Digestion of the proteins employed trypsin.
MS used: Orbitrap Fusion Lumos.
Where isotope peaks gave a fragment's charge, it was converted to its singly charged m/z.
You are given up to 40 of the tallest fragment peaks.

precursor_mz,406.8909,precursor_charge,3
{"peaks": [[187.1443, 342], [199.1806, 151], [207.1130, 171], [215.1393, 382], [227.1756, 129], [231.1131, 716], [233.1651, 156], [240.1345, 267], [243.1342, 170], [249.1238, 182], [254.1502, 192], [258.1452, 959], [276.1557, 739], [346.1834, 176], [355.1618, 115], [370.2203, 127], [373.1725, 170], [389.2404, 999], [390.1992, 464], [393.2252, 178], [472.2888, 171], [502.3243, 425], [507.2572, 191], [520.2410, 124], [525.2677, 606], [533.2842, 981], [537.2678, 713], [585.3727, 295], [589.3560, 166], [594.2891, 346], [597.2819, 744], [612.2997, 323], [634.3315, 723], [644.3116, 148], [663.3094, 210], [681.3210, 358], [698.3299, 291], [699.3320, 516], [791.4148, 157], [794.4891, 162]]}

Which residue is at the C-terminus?
K = lysine.

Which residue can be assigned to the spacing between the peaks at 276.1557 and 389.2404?
A residue mass of 113.0841, that of leucine or isoleucine (L/I), matches the observed gap of 113.0847.

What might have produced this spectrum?
EGIKDSSLLEK
Confidence in the match: 0.99

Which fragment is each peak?
276.1557 → y2
389.2404 → y3
502.3243 → y4
589.3560 → y5
791.4148 → y7
258.1452 → y2-H2O
525.2677 → b5-H2O
612.2997 → b6-H2O
699.3320 → b7-H2O

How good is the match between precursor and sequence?
Calculated m/z 406.8907 implies an error of +0.4 ppm.

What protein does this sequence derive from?
Ubiquitin-binding protein CUE5 (CUE5, Q08412), residues 5 to 15.